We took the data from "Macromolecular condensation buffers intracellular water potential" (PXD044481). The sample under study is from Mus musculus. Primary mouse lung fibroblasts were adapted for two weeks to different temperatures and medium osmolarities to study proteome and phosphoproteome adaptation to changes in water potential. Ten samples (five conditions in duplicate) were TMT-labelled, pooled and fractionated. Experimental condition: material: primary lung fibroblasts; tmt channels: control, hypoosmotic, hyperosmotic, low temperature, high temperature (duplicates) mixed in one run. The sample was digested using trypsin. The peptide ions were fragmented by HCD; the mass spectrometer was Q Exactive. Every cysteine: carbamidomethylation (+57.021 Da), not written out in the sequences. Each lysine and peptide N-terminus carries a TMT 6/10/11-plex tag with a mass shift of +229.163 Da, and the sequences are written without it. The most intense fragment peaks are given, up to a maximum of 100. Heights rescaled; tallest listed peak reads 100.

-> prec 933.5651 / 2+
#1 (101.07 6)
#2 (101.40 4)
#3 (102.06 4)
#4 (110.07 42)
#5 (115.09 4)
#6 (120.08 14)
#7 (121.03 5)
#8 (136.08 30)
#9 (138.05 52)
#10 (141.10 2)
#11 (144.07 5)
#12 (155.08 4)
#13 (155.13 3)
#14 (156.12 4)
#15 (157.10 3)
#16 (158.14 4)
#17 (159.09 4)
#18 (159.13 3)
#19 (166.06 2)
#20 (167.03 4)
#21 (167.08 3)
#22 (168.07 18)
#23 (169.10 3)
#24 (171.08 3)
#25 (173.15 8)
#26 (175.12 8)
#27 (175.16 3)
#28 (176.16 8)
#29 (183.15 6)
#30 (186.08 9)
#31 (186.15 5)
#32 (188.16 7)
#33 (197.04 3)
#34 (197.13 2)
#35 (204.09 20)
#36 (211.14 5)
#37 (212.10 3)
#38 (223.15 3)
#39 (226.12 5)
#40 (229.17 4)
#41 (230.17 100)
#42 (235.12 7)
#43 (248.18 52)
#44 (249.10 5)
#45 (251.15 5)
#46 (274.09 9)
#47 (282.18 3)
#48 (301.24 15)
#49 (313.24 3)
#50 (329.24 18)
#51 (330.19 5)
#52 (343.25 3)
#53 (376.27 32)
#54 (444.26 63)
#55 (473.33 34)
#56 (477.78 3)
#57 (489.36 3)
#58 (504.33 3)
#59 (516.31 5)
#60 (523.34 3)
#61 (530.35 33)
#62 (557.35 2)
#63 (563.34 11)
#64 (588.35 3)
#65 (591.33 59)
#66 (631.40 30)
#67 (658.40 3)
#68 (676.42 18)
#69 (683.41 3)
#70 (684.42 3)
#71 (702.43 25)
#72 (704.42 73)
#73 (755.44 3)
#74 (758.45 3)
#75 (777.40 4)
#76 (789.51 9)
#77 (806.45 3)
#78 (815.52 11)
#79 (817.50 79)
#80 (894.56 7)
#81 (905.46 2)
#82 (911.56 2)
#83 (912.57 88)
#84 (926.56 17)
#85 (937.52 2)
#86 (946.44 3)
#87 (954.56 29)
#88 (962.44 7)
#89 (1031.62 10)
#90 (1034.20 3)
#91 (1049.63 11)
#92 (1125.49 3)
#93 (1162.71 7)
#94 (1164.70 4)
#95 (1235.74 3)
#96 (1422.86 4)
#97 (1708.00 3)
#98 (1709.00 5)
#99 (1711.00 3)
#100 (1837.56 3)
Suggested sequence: VDFILHPLATGPK
Estimated confidence: 0.99
Modified residues: only the fixed ones; Calculated monoisotopic mass: 1865.1181 Da; Share of listed intensity explained: 69%; Protein: Carboxypeptidase Z (Cpz, Q8R4V4); Precursor neutral mass: 1865.116 Da
Fragment assignments: imm H at 110.07 | imm F at 120.08 | internal GP at 155.08 | internal PL-CO at 183.15 | internal PL at 211.14 | internal LH-CO at 223.15 | tag ion at 230.17 | internal HP at 235.12 | internal LH at 251.15 | internal PLA at 282.18 | a1+ at 301.24 | b1+ at 329.24 | y1+ at 376.27 | b2+ at 444.26 | y2+ at 473.33 | b6++ at 477.78 | y8-H2O++ at 516.31 | y3+ at 530.35 | a3+ at 563.34 | b3+ at 591.33 | y4+ at 631.40 | a4+ at 676.42 | y5-H2O+ at 684.42 | y5+ at 702.43 | b4+ at 704.42 | a5+ at 789.51 | y6+ at 815.52 | b5+ at 817.50 | y7-H2O+ at 894.56 | y7+ at 912.57 | a6+ at 926.56 | b6+ at 954.56 | y8-H2O+ at 1031.62 | y8+ at 1049.63 | y9+ at 1162.71 | b8+ at 1164.70 | b9+ at 1235.74 | y11+ at 1422.86